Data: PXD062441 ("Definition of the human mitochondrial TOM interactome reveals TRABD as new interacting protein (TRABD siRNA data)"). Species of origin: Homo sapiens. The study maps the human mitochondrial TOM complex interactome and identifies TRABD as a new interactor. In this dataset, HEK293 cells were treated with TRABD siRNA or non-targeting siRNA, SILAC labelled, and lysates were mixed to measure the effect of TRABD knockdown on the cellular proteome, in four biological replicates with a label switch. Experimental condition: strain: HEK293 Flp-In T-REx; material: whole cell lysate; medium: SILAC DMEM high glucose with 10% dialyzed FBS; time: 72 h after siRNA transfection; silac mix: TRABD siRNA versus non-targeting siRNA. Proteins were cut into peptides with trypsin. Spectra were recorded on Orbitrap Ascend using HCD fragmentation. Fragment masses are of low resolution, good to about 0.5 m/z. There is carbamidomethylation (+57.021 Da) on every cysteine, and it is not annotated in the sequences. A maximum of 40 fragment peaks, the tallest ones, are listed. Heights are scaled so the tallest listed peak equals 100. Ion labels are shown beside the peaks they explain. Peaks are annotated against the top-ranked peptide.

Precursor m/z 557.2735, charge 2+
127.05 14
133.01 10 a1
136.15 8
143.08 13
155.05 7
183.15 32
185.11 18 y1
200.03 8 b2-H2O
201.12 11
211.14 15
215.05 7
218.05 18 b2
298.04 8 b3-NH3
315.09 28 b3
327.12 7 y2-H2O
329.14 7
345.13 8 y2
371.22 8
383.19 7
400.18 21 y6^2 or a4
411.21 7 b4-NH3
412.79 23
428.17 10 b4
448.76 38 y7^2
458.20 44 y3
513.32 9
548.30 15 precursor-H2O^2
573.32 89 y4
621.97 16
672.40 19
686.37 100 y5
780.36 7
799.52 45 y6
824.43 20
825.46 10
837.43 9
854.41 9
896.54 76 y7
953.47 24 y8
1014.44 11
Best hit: CGPLIDLCR[Label:13C(6)15N(4)] 0.99
Mods: a heavy SILAC label on R9
Formula: C39[13C]6H78N10[15N]4O14S2
Theoretical neutral mass: 1112.5346 Da
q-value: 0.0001
Measured neutral mass: 1112.532 Da